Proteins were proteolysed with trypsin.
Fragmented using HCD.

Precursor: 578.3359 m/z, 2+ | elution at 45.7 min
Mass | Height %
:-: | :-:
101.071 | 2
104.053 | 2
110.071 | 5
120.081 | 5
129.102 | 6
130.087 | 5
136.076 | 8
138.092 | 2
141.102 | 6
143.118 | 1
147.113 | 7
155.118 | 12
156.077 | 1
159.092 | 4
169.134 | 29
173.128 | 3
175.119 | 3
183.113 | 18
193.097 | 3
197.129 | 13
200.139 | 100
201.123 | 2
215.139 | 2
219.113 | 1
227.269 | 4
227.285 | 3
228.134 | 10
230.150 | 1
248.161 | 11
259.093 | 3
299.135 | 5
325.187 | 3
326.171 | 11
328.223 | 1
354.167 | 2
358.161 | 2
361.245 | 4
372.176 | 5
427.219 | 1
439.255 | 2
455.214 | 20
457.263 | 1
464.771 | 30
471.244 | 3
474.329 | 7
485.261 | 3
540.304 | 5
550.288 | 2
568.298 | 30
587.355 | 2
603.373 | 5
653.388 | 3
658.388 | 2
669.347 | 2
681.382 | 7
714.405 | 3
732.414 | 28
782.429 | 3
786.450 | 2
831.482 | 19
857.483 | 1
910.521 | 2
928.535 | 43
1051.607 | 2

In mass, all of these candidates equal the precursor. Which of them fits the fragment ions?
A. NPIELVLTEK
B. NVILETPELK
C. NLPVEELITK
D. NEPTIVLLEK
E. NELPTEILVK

NLPVEELITK, choice C. Matched b and y ions: 3 for A, 1 for B, 11 for C, 1 for D and 1 for E.

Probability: 0.99
Assigned peaks: 129.102 is y(1)-H2O, 130.087 is y(1)-NH3, 147.113 is y(1), 169.134 is int. PV-CO, 197.129 is int. PV, 200.139 is a(2), 215.139 is int. IT, 228.134 is b(2), 230.150 is y(2)-H2O, 248.161 is y(2), 259.093 is int. EE, 325.187 is b(3), 326.171 is int. PVE, 328.223 is int. LIT, 354.167 is int. EEL-H2O, 358.161 is int. VEE, 361.245 is y(3), 372.176 is int. EEL, 439.255 is int. LPVE, 455.214 is int. PVEE, 457.263 is int. ELIT, 464.771 is y(8)²⁺, 471.244 is int. VEEL, 474.329 is y(4), 485.261 is int. EELI, 568.298 is int. PVEEL, 603.373 is y(5), 681.382 is int. PVEELI, 714.405 is y(6)-H2O, 732.414 is y(6), 831.482 is y(7), 910.521 is y(8)-H2O, 928.535 is y(8)